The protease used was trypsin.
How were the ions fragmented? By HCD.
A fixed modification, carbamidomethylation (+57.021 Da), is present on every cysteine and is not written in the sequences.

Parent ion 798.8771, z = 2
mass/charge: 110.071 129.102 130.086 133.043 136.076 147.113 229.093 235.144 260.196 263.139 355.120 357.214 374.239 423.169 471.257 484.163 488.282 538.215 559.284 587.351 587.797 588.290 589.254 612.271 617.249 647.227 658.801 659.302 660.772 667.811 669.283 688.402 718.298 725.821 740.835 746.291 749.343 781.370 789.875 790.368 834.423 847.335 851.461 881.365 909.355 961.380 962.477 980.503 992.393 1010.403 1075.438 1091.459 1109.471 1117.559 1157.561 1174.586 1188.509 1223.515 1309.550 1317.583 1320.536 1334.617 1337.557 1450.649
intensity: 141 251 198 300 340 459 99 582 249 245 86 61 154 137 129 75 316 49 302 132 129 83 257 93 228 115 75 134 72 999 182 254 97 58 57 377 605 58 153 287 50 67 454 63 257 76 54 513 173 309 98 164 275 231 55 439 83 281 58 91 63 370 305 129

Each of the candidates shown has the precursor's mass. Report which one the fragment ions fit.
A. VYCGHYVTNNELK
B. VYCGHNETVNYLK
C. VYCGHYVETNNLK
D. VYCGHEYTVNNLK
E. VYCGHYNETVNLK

Final answer: D, VYCGHEYTVNNLK. Ion types: b and y; matched: 17 for A, 18 for B, 22 for C, 27 for D and 20 for E.

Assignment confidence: very strong
Fragment matches: 147.113 -> y1, 260.196 -> y2, 374.239 -> y3, 488.282 -> y4, 587.351 -> y5, 688.402 -> y6, 851.461 -> y7, 980.503 -> y8, 1117.559 -> y9, 559.284 -> y9++, 1174.586 -> y10, 587.797 -> y10++, 1334.617 -> y11, 667.811 -> y11++, 749.343 -> y12++, 263.139 -> b2, 423.169 -> b3, 617.249 -> b5, 746.291 -> b6, 909.355 -> b7, 1010.403 -> b8, 1109.471 -> b9, 1223.515 -> b10, 1337.557 -> b11, 669.283 -> b11++, 1450.649 -> b12, 725.821 -> b12++, 129.102 -> y1-H2O, 130.086 -> y1-NH3, 357.214 -> y3-NH3, 471.257 -> y4-NH3, 1157.561 -> y10-NH3, 1317.583 -> y11-NH3, 658.801 -> y11-H2O++, 659.302 -> y11-NH3++, 740.835 -> y12-NH3++, 992.393 -> b8-H2O, 1091.459 -> b9-H2O, 1320.536 -> b11-NH3, 660.772 -> b11-NH3++, 235.144 -> a2, 589.254 -> a5, 718.298 -> a6, 881.365 -> a7, 789.875 -> p-H2O++, 790.368 -> p-NH3++, 229.093 -> internal NN, 355.120 -> internal CGH, 484.163 -> internal CGHE, 110.071 -> imm H, 133.043 -> imm C(cam), 136.076 -> imm Y